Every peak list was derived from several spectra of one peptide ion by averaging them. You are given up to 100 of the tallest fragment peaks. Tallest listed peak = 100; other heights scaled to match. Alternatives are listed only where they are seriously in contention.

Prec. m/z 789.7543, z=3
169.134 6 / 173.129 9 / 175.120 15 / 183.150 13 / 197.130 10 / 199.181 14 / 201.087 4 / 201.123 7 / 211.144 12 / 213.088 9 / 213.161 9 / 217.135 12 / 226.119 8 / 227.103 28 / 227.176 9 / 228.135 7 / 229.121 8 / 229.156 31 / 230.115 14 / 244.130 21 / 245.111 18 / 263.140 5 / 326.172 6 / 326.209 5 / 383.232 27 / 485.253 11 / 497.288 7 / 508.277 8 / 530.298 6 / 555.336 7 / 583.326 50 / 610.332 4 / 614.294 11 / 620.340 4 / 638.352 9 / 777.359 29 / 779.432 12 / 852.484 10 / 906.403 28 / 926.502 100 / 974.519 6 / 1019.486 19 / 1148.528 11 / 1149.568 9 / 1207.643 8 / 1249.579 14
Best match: LLPPELATLGITELEYEFYR - 90%
PTMs: none | Molecular formula: C112H171N23O33 | Theoretical neutral mass: 2366.2410 Da | Cleavages seen: 9 of 19 | Protein's organism: Escherichia coli | Residues whose order the peaks leave open: P3-I11, F18-Y19
Assigned peaks: y5 at 777.359, y6 at 906.403, y7 at 1019.486, y1 at 175.120, y9 at 1249.579, a2 at 199.181, y4 at 614.294, y8 at 1148.528, y3 at 485.253, b2 at 227.176, internal PPELA at 508.277

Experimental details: The sample is from Escherichia coli. The fragments were produced by HCD.